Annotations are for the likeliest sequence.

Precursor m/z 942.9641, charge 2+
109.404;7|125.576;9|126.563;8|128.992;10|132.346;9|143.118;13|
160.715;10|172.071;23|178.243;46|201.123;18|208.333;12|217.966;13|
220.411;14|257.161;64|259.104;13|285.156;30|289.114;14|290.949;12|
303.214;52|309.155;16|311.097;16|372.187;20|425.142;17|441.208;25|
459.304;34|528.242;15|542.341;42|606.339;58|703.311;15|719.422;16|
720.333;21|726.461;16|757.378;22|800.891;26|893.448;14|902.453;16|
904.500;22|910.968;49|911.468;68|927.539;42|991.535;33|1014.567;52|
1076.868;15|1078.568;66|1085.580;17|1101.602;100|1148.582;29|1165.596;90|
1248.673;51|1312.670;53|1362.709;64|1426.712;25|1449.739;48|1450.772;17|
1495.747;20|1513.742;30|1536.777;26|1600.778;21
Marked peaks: 303.214 [y2], 459.304 [y4], 606.339 [y5], 719.422 [y6], 904.500 [y8], 991.535 [y9], 1078.568 [y10], 1165.596 [y11], 1312.670 [y12], 1426.712 [y13], 1513.742 [y14], 757.378 [y14 2+], 1600.778 [y15], 800.891 [y15 2+], 172.071 [b3], 285.156 [b4], 372.187 [b5], 720.333 [b8], 542.341 [y5-CH4SO], 726.461 [y7-CH4SO], 927.539 [y9-CH4SO], 1014.567 [y10-CH4SO], 1101.602 [y11-CH4SO], 1148.582 [y11-NH3], 1248.673 [y12-CH4SO], 1362.709 [y13-CH4SO], 1449.739 [y14-CH4SO], 1536.777 [y15-CH4SO], 441.208 [b6-H2O], 703.311 [b8-NH3], 257.161 [a4], 910.968 [parent-CH4SO 2+], 201.123 [internal LS], 289.114 [internal SSN], 911.468 [parent-CH4SO 2+ M+1]
Peptide call: GGGLSSNFSSSNAIM[+15.9949]GVRK (99%)
Chemical formula: C77H129N25O28S
Theoretical neutral mass: 1883.9160 Da
Intensity explained: 80%
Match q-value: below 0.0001
Precursor neutral mass: 1883.914 Da
Order not fixed by the main ion series: N12-A13, G16-V17, R18-K19

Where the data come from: Species: Prevotella intermedia ATCC 25611 = DSM 20706. Peptides were generated by digestion with trypsin. The instrument in this experiment was Orbitrap Fusion Lumos.